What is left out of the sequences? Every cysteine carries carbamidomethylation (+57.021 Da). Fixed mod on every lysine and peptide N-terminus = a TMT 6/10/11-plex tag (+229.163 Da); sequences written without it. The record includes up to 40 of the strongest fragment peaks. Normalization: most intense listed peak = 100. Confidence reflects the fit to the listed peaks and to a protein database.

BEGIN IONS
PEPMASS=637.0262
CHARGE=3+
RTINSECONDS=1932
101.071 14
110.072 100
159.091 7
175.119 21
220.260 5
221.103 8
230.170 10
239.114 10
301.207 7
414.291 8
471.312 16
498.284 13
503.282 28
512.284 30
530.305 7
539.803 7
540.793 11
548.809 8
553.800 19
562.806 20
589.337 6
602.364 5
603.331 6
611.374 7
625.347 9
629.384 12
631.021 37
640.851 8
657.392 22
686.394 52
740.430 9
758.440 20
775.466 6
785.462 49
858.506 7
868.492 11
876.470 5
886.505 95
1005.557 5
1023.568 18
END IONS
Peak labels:
mz,ion
175.119,y1 +R
530.305,y4 +QNI
686.394,y6 +GV
785.462,y7 +V
301.207,b1 +A
414.291,b2 +L
471.312,b3 +G
657.392,b4 +W
758.440,b5 +T
886.505,b6 +Q
512.284,b7(2+) +H
562.806,b8(2+) +T
640.851,b10(2+) +VG
740.430,b5-18
868.492,b6-18
503.282,b7-18(2+)
553.800,b8-18(2+)
603.331,b9-18(2+)
858.506,a6
631.021,parent-18(3+)
221.103,internal-HT-18
239.114,internal-HT
101.071,immonium Q
110.072,immonium H
159.091,immonium W
230.170,whole tag
Proposed sequence: ALGWTQHTVGVQNIR
Reliability: very strong, 99%
Modifications: only the fixed ones | Chemical formula: C82[13C]4H138N25[15N]O23 | Mass error: +1.8 ppm | Matched intensity: 84% | Residues the ladder does not order: Q12-I14

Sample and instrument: This sample is of Oceanidesulfovibrio marinus origin. Digestion protease: trypsin. How were the spectra acquired? On Q Exactive Plus, using HCD.